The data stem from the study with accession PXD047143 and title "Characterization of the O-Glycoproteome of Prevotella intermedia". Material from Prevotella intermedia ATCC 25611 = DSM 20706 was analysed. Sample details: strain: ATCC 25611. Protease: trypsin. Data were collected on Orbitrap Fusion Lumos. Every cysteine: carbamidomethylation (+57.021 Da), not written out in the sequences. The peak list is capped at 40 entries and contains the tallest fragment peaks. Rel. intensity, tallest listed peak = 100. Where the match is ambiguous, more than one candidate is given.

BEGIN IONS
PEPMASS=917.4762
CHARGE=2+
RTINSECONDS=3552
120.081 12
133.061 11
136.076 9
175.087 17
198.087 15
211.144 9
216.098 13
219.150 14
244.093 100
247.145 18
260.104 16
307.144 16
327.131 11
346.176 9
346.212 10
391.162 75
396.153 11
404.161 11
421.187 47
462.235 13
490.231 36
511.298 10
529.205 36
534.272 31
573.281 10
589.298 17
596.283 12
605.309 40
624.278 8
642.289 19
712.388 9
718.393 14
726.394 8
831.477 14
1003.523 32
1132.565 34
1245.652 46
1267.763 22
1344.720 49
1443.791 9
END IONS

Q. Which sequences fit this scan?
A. DQFVVIEGDLLAINCK
P(correct): 99%

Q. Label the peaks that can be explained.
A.
120.08: imm(F)
216.10: a2
219.15: int. FV-CO
244.09: b2
247.15: int. FV
307.14: y2
346.21: int. FVV
391.16: b3
404.16: y3-NH3
421.19: y3
462.24: a4
490.23: b4
534.27: y4
589.30: b5
605.31: y5
718.39: y6
831.48: y7
1003.52: y9
1132.57: y10
1245.65: y11
1344.72: y12
1443.79: y13

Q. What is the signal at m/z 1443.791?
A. What appears at m/z 1443.791 is y13, namely the last 13 residues (VVIEGDLLAINCK), charge 1+.